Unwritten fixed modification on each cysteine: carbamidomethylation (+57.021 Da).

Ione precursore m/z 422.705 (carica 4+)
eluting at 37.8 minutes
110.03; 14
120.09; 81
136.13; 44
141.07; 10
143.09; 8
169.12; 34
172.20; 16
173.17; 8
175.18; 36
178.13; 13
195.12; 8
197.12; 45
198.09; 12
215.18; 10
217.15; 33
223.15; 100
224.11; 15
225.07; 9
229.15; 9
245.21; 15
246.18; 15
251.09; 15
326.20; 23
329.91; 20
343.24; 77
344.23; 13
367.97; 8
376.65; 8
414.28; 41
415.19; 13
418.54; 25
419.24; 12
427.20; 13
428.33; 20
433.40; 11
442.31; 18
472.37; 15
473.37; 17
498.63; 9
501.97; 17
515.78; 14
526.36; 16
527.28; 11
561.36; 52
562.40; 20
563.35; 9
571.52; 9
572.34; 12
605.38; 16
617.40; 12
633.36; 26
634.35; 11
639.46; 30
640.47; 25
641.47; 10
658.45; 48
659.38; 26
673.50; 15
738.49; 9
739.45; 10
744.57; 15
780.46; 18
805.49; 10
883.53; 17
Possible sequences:
#1 SYATEHGHFPFAPAR - firm, 99%
Chemical formula: C78H106N22O21; Theoretical neutral mass: 1686.7903 Da; Explained intensity: 57%; Bond coverage: 9 of 14; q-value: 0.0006; From protein: Transmembrane protein (TGME49_247770, A0A125YGP7); Organism: Toxoplasma gondii; Precursor neutral mass: 1686.791 Da
What each peak is:
110.03 imm. H
120.09 imm. F
136.13 imm. Y
172.20 y3++
175.18 y1+
223.15 a2+
229.15 y2-NH3+
246.18 y2+
251.09 b2+
326.20 y3-NH3+
329.91 y6++
343.24 y3+
376.65 b10+++
414.28 y4+
415.19 y4+ 13C
418.54 prec-H2O++++
433.40 b8-H2O++
442.31 b8++
515.78 b9++
561.36 y5+
562.40 y5+ 13C
633.36 y11++
658.45 y6+
659.38 y6+ 13C
673.50 b12++
805.49 y7+

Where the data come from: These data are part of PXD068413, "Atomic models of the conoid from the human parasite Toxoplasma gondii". Sample source (organism): Toxoplasma gondii. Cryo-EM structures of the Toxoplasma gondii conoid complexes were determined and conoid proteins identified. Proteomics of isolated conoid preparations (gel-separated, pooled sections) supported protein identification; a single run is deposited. Isolated conoid preparation run on 12% Bis-Tris SDS-PAGE, lanes cut into three sections and pooled, in-gel trypsin digestion; 2 h gradient on C18 CSH nanocolumn, Orbitrap Eclipse OT-IT-HCD. Proteolysis was carried out with trypsin. Measurements were performed with Orbitrap Eclipse as the instrument. Expect fragment mass errors of up to 0.5 m/z.